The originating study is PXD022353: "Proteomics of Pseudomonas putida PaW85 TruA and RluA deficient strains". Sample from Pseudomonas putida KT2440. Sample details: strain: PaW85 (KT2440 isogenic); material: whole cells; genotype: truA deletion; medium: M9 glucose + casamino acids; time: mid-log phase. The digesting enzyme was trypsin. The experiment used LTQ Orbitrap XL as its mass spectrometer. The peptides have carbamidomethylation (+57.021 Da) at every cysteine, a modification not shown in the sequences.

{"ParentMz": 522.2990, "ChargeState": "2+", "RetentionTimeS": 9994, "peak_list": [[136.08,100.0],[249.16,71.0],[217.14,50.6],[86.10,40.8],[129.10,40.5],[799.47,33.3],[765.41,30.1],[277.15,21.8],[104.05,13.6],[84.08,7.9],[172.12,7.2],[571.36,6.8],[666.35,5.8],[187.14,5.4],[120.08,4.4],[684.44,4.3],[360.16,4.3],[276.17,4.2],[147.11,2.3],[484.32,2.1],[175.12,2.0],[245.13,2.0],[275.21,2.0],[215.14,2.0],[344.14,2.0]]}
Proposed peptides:
- MIDLSPLVR (secure, 99%)
PTMs: none
Elemental formula: C46H82N12O13S
Calculated mass: 1042.5845 Da
Bond coverage: 5 of 8
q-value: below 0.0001
Fragment annotation: y1 = 175.12, y4 = 484.32, y5 = 571.36, y6 = 684.44, y7 = 799.47, b2 = 245.13, b3 = 360.16, a2 = 217.14, immonium L/I = 86.10, immonium M = 104.05